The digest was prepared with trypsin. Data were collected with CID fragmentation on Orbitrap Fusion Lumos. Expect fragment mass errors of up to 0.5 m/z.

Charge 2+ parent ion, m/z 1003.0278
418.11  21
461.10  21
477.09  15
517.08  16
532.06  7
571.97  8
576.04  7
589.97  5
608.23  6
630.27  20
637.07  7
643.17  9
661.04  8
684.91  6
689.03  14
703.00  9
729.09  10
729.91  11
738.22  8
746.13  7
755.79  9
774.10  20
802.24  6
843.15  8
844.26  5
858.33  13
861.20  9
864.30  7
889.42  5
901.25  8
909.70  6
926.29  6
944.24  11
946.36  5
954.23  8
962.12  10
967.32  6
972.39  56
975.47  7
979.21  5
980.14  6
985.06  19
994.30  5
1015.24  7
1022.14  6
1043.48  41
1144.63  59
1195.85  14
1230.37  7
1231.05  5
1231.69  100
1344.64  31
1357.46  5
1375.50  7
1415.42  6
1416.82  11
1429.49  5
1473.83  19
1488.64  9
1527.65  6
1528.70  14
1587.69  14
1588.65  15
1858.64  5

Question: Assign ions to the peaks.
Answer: 418.11 (y4), 517.08 (y5), 630.27 (y6), 858.33 (y8), 972.39 (y9), 1043.48 (y10), 1144.63 (y11), 1231.69 (y12), 1344.64 (y13), 1473.83 (y14), 1588.65 (y15), 967.32 (y18++), 532.06 (b5), 661.04 (b6), 774.10 (b7), 861.20 (b8), 962.12 (b9), 1375.50 (b13), 1488.64 (b14), 1587.69 (b15), 1858.64 (b18), 643.17 (b6-H2O), 843.15 (b8-H2O), 944.24 (b9-H2O), 1015.24 (b10-H2O), 1357.46 (b13-H2O), 746.13 (a7), 844.26 (b8-H2O iso1)

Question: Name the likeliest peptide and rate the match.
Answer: APTFDELSTANEVLVTGIK
Reliability: 0.99

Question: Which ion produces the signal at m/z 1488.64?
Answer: The ion observed at m/z 1488.64 is b14. It represents the first 14 residues (APTFDELSTANEVL), charge 1+.

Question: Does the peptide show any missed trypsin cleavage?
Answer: Zero.

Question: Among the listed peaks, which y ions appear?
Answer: y4, y5, y6, y8, y9, y10, y11, y12, y13, y14, y15 and y18.